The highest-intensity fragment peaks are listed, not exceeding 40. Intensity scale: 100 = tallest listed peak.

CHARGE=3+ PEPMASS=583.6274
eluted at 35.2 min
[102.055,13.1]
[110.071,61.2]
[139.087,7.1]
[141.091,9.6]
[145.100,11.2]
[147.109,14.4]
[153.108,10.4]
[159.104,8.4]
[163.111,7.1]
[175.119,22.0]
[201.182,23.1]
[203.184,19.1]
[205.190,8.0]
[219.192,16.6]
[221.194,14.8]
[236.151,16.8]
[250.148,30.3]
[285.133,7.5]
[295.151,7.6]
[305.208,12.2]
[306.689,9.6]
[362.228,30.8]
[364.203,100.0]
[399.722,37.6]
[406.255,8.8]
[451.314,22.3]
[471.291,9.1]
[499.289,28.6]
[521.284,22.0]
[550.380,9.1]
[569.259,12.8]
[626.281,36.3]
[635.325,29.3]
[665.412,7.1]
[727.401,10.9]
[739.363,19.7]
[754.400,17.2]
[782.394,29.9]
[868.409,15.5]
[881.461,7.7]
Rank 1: (+304.21)-TN(+0.98)GGFVELGPC(+57.02)HR, 99%
Modified residues: an iTRAQ 8-plex tag on the N-terminus, deamidation on N2 and carbamidomethylation on C11
Chemical formula: C68[13C]7H117N22[15N]O23S
Monoisotopic mass: 1747.8619 Da
Precursor error: -0.8 ppm
Explained intensity: 40%
Bond coverage: 9 of 12
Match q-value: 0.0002
Protein match: Polypeptide N-acetylgalactosaminyltransferase (GALNT7, A0A452E387)
Residues: 552-564
Order not fixed by the main ion series: P10-H12
Peak annotations: {"110.071": "immonium H", "626.281": "y5", "782.394": "b5", "635.325": "b4", "175.119": "y1", "521.284": "b2", "739.363": "y6", "754.400": "a5", "868.409": "y7", "102.055": "immonium E", "569.259": "y4", "406.255": "b1", "881.461": "b6", "295.151": "y2-NH3", "285.133": "y4(2+)"}

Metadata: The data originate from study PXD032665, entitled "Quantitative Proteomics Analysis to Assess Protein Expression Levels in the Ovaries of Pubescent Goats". Organism(s): Capra hircus. The enzyme used for digestion was trypsin. The data come from Q Exactive HF.